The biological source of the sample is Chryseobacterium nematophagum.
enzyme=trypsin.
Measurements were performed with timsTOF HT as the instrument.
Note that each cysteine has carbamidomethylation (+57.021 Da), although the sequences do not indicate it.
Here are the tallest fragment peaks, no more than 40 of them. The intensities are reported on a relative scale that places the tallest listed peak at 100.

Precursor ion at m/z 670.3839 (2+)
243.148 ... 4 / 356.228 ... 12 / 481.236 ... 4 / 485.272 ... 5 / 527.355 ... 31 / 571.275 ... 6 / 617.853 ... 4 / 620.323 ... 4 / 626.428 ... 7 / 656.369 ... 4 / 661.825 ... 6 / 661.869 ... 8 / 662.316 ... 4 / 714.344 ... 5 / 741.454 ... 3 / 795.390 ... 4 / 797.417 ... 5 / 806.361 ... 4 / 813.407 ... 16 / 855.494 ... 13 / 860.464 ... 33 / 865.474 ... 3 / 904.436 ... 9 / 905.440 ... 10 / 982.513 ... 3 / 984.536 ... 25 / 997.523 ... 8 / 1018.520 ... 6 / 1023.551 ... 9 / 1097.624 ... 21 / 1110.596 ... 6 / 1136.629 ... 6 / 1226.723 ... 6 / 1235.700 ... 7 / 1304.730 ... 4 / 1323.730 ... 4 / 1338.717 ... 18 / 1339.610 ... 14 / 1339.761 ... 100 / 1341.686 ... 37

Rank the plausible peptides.
NKIENDVPIIGK
Chance of being right: 99%

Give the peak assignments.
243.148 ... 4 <b2+> / 356.228 ... 12 <b3+> / 481.236 ... 4 <unassigned> / 485.272 ... 5 <b4+> / 527.355 ... 31 <y5+> / 571.275 ... 6 <unassigned> / 617.853 ... 4 <unassigned> / 620.323 ... 4 <unassigned> / 626.428 ... 7 <y6+> / 656.369 ... 4 <unassigned> / 661.825 ... 6 <unassigned> / 661.869 ... 8 <precursor-NH3++> / 662.316 ... 4 <unassigned> / 714.344 ... 5 <b6+> / 741.454 ... 3 <y7+> / 795.390 ... 4 <b7-H2O+> / 797.417 ... 5 <unassigned> / 806.361 ... 4 <unassigned> / 813.407 ... 16 <b7+> / 855.494 ... 13 <y8+> / 860.464 ... 33 <unassigned> / 865.474 ... 3 <unassigned> / 904.436 ... 9 <unassigned> / 905.440 ... 10 <unassigned> / 982.513 ... 3 <unassigned> / 984.536 ... 25 <y9+> / 997.523 ... 8 <unassigned> / 1018.520 ... 6 <unassigned> / 1023.551 ... 9 <b9+> / 1097.624 ... 21 <y10+> / 1110.596 ... 6 <unassigned> / 1136.629 ... 6 <b10+> / 1226.723 ... 6 <unassigned> / 1235.700 ... 7 <unassigned> / 1304.730 ... 4 <unassigned> / 1323.730 ... 4 <unassigned> / 1338.717 ... 18 <unassigned> / 1339.610 ... 14 <unassigned> / 1339.761 ... 100 <precursor+> / 1341.686 ... 37 <unassigned>

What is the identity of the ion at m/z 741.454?
m/z 741.454 is assigned as y7+, that is, the last 7 residues (DVPIIGK), charge 1+.